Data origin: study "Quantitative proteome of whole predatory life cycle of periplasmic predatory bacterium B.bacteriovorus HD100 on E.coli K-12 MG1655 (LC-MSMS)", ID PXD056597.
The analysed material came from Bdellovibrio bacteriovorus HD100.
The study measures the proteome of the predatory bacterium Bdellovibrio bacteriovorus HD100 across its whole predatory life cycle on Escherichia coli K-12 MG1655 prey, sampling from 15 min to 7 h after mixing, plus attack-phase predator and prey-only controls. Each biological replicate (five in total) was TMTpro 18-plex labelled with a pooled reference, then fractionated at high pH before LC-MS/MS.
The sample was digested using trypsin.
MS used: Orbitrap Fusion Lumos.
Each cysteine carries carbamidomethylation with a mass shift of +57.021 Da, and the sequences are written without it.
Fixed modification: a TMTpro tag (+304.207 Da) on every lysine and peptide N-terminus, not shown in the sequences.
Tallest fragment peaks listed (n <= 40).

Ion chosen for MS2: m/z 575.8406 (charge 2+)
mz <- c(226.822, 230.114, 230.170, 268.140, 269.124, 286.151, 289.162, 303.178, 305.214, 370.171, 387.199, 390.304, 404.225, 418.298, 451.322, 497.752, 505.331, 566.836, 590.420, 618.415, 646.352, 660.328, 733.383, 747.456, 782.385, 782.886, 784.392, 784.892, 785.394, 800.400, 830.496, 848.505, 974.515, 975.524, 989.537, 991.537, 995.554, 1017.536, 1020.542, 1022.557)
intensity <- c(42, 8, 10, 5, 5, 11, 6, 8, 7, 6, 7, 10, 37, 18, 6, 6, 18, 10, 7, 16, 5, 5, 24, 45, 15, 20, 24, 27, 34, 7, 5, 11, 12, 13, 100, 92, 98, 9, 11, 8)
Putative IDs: {"LSLETQR": "99%"}
Mods: only the fixed ones; Chemical formula: C43[13C]7H88N12[15N]2O16; Calculated mass: 1149.6678 Da; Intensity explained: 30%; Bond coverage: 5 of 6; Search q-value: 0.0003; Measured neutral mass: 1149.667 Da; Stretches of unproven order: Q6-R7
Peaks accounted for: y2-NH3+ 286.151, y2+ 303.178, whole tag 305.214, y3-NH3+ 387.199, a1+ 390.304, y3+ 404.225, b1+ 418.298, b2+ 505.331, prec-H2O++ 566.836, a3+ 590.420, b3+ 618.415, y5+ 646.352, y6+ 733.383, b4+ 747.456, b5-H2O+ 830.496, b5+ 848.505